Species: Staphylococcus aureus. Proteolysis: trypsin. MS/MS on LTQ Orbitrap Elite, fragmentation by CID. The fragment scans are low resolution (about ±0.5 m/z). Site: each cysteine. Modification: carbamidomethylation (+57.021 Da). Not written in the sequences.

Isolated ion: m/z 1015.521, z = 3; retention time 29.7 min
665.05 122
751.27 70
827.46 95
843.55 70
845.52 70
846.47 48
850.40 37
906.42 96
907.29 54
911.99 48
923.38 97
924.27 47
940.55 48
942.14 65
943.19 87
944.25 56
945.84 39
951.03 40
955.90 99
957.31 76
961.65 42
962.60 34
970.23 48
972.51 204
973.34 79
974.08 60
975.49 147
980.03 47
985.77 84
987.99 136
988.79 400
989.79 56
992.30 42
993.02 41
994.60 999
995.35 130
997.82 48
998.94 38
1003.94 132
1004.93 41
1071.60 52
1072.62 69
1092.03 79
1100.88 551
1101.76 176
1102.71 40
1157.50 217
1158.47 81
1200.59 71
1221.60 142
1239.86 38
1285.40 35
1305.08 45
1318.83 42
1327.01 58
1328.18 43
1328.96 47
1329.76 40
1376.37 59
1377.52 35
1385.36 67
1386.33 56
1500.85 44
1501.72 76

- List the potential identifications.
  EAQM[Oxidation]QKIPYQIVVGDKEVENNQVNVR
Certainty: 99%

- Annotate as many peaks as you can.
  665.05 y11 2+ or b11-H2O 2+, 827.46 b7-H2O, 843.55 y7, 845.52 b7, 846.47 b7 isotope, 906.42 y16 2+ or y23 3+, 923.38 b16 2+, 943.19 y24-H2O 3+ or y24-NH3 3+, 972.51 y8, 973.34 y8 isotope, 987.99 b17 2+, 1071.60 y9, 1100.88 y19 2+, 1157.50 y20 2+, 1200.59 y10, 1221.60 y21 2+, 1285.40 y22 2+, 1500.85 y13